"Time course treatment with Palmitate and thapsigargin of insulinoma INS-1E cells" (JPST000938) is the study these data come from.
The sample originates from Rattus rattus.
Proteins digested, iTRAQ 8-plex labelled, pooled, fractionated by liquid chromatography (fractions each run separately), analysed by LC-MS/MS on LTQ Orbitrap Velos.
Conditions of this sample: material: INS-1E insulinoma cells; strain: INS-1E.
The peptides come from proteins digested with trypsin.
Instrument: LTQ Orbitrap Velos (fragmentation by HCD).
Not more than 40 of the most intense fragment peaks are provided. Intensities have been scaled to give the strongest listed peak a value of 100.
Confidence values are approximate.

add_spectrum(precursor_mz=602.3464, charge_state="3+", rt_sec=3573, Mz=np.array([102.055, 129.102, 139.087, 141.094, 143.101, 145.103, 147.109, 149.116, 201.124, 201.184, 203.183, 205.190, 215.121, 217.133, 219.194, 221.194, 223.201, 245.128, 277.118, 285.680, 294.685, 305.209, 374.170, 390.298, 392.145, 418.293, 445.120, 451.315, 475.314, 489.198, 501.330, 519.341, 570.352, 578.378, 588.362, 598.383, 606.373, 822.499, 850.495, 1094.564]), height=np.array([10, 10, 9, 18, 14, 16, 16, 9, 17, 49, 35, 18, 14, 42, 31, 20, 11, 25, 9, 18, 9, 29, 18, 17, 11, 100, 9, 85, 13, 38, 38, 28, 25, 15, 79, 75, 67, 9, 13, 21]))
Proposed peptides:
  [iTRAQ8plex]-LTSPFEDIFK[iTRAQ8plex], 99%
Modifications: an iTRAQ 8-plex tag on the N-terminus and an iTRAQ 8-plex tag on K10
Calculated mass: 1804.0232 Da
Error: -3.2 ppm
Backbone bonds with an ion: 7 of 9
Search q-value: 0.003
Source protein: DNA polymerase alpha subunit B (Pola2, O89043)
Location: 394-403
Neutral mass: 1804.017 Da
Marked peaks: 102.055 -> immonium E; 217.133 -> int. PF-28; 245.128 -> int. PF; 277.118 -> int. FE; 305.209 -> whole tag; 374.170 -> int. PFE; 390.298 -> a1; 392.145 -> int. FED; 418.293 -> b1; 451.315 -> y1; 489.198 -> int. PFED; 501.330 -> b2-18; 519.341 -> b2; 578.378 -> a3; 588.362 -> b3-18; 598.383 -> y2; 606.373 -> b3; 822.499 -> a5; 850.495 -> b5; 1094.564 -> b7